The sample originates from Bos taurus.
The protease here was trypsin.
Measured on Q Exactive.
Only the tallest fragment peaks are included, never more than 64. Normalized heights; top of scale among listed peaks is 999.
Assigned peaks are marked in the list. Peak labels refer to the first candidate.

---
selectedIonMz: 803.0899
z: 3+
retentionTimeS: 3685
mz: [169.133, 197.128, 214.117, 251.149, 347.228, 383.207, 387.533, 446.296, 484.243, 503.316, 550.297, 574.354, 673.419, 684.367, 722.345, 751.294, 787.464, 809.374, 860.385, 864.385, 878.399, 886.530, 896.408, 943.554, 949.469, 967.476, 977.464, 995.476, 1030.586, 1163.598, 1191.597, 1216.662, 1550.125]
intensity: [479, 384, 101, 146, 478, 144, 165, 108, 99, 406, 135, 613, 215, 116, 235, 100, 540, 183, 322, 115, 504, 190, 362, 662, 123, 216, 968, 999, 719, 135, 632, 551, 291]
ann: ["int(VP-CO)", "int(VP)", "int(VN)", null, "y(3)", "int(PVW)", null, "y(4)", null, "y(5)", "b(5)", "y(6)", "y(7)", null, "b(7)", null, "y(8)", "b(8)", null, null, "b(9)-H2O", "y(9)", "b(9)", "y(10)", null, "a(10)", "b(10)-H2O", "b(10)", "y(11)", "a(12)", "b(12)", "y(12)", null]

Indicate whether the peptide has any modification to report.
No.

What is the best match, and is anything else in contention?
#1 ILGEHGDSSVPVWSGVNVAGVSLK - 0.99

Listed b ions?
b5, b7, b8, b9, b10 and b12.

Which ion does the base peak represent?
m/z 995.476 = b(10); the first 10 residues (ILGEHGDSSV), charge 1+.